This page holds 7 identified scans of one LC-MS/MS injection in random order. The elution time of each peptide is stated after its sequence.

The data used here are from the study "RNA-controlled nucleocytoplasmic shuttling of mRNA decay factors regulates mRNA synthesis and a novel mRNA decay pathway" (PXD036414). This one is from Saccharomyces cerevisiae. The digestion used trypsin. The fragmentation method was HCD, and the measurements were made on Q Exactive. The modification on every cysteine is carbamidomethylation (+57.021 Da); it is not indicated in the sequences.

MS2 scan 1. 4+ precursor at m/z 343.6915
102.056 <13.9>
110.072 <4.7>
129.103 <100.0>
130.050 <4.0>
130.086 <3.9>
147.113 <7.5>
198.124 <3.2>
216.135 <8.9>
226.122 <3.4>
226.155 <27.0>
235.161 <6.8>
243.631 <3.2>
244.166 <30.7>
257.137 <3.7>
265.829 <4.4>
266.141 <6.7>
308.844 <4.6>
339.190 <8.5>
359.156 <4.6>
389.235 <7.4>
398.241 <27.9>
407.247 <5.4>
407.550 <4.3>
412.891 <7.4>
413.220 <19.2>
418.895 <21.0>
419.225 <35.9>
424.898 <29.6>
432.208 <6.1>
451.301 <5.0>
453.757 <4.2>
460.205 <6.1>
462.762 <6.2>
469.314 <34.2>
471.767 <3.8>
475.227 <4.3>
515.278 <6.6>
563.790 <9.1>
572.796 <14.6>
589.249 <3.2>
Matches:
  VKDSEESKPKPK, very strong
Peak annotations: immonium E 102.056 | y1-H2O 129.103 | y1-NH3 130.086 | y1 147.113 | y2-H2O 226.155 | y4++ 235.161 | y2 244.166 | precursor-H2O++++ 339.190 | y7-H2O++ 398.241 | y7++ 407.247 | y11+++ 424.898 | y4-H2O 451.301 | internal-KDSE 460.205 | y8-H2O++ 462.762 | y4 469.314 | y8++ 471.767 | y9++ 515.278 | y10-H2O++ 563.790 | y10++ 572.796
RT: 41.6 min

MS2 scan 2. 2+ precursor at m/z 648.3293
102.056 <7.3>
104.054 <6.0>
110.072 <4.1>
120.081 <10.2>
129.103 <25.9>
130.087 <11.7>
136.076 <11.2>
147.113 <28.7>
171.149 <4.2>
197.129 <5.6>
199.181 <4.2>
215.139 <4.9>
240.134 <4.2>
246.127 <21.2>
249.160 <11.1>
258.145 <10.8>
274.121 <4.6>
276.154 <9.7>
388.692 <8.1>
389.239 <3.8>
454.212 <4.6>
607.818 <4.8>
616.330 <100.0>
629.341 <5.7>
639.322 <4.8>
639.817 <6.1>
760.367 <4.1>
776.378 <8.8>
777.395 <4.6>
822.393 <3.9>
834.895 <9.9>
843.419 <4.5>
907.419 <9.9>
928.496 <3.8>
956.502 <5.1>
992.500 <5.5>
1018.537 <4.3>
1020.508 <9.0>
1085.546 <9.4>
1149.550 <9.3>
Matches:
  RFPEVM(ox)MLEK, very strong
Peak annotations: immonium E 102.056 | immonium M 104.054 | immonium F 120.081 | y1-H2O 129.103 | y1-NH3 130.087 | y1 147.113 | y2-H2O 258.145 | y2 276.154 | b6++ 388.692 | y3 389.239 | b7++ 454.212 | precursor-CH4SO++ 616.330 | b5 629.341 | precursor-H2O++ 639.322 | precursor-NH3++ 639.817 | b6 776.378 | b7-CH4SO 843.419 | b7 907.419 | b8-CH4SO 956.502 | b8 1020.508 | b9-CH4SO 1085.546 | b9 1149.550
RT: 83.3 min

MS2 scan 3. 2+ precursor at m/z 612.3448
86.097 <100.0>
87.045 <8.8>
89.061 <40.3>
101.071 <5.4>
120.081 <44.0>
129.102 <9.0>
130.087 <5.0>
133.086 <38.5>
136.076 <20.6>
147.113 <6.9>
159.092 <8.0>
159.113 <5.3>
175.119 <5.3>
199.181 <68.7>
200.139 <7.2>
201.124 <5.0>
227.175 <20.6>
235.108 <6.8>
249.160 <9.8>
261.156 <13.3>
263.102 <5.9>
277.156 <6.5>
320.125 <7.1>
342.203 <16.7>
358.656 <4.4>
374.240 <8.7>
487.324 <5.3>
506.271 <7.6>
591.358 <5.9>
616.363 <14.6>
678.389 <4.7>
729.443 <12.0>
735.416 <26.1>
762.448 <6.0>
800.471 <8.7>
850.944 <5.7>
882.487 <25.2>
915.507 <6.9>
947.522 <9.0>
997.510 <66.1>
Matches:
  LIDFGSAVVFR, very strong
Peak annotations: immonium L/I 86.097 | immonium F 120.081 | y1 175.119 | a2 199.181 | b2 227.175 | internal-DF-CO 235.108 | internal-DF 263.102 | internal-DFG 320.125 | b3 342.203 | y5 591.358 | y6 678.389 | y7 735.416 | y8 882.487 | y9 997.510
RT: 101.7 min

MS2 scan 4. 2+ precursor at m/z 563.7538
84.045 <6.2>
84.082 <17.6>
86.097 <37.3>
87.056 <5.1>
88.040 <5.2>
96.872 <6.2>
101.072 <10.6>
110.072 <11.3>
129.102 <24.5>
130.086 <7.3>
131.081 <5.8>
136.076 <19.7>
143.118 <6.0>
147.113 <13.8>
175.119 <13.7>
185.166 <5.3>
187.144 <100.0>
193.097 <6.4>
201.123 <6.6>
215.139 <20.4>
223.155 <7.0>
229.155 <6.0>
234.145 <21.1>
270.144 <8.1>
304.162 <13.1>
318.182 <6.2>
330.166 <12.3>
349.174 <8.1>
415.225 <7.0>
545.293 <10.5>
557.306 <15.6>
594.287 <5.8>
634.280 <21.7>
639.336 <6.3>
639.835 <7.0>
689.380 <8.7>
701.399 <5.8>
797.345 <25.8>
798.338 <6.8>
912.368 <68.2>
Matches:
  TLDYSQDER, very strong
Peak annotations: immonium E-H2O 84.045 | immonium L/I 86.097 | immonium D 88.040 | immonium Q 101.072 | immonium Y 136.076 | y1 175.119 | a2 187.144 | b2 215.139 | y2 304.162 | b3 330.166 | y5 634.280 | y6 797.345 | y7 912.368
RT: 59.6 min

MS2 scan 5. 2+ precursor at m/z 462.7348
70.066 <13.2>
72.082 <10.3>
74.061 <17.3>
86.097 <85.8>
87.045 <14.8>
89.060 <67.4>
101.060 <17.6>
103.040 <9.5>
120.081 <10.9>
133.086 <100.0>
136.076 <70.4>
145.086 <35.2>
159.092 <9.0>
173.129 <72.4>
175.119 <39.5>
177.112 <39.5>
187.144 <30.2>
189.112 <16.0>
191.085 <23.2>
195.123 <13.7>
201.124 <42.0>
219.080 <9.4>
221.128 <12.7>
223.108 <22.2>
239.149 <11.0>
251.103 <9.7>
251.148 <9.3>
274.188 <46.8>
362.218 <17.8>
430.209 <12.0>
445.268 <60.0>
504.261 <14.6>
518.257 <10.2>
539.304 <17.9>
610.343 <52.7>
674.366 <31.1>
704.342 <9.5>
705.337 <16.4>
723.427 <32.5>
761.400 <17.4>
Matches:
  YSGLMTPR, very strong
Peak annotations: immonium P 70.066 | immonium T 74.061 | immonium L/I 86.097 | immonium Y 136.076 | y1 175.119 | a2 223.108 | b2 251.103 | y4 504.261 | y6 674.366 | y7 761.400
RT: 68.7 min

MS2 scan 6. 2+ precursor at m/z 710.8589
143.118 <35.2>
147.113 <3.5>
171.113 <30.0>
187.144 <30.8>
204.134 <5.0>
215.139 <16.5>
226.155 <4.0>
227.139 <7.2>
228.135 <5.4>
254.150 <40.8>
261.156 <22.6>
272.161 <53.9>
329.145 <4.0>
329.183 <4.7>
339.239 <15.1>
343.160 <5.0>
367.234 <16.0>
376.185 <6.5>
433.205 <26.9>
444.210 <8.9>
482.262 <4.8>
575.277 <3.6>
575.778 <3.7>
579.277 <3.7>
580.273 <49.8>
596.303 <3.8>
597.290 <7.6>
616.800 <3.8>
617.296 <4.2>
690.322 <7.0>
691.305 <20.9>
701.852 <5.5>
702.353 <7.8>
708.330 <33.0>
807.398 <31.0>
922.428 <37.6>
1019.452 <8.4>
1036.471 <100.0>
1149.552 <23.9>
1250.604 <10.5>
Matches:
  GLTLNDVQFGDGGK, very strong
Peak annotations: a2 143.118 | y1 147.113 | b2 171.113 | internal-LT-CO 187.144 | y2 204.134 | internal-LT 215.139 | internal-LN 228.135 | b3-H2O 254.150 | y3 261.156 | b3 272.161 | internal-NDV 329.145 | internal-TLN 329.183 | internal-LND 343.160 | b4-H2O 367.234 | y4 376.185 | y5 433.205 | internal-TLND 444.210 | b5-NH3 482.262 | y11++ 575.277 | y11++ isotope 575.778 | y6 580.273 | b6-H2O 596.303 | b6-NH3 597.290 | y12-H2O++ 616.800 | y12-NH3++ 617.296 | y7-H2O 690.322 | y7-NH3 691.305 | precursor-H2O++ 701.852 | precursor-H2O++ isotope 702.353 | y7 708.330 | y8 807.398 | y9 922.428 | y10-NH3 1019.452 | y10 1036.471 | y11 1149.552 | y12 1250.604
RT: 87.9 min

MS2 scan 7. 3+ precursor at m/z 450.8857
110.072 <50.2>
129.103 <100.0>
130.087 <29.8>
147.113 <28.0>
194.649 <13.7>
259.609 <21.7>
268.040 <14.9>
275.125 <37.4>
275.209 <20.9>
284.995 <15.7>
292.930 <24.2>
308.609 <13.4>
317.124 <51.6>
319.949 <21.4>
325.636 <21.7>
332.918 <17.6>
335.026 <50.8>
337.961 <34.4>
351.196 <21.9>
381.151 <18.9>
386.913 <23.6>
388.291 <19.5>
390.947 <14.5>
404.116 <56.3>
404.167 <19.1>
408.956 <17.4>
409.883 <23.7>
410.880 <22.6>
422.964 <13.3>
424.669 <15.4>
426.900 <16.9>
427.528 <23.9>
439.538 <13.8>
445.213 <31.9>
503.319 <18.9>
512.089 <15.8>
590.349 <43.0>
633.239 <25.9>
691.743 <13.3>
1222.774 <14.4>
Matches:
  HHENDQSDIKK, very strong
Peak annotations: immonium H 110.072 | y1-H2O 129.103 | y1-NH3 130.087 | y1 147.113 | y3++ 194.649 | b4++ 259.609 | b2 275.125 | y2 275.209 | b5-NH3++ 308.609 | b5++ 317.124 | y6-NH3++ 351.196 | b6++ 381.151 | y3 388.291 | b3 404.167 | b7++ 424.669 | precursor-NH3+++ 445.213 | y4 503.319 | y5 590.349 | b5 633.239
RT: 26.1 min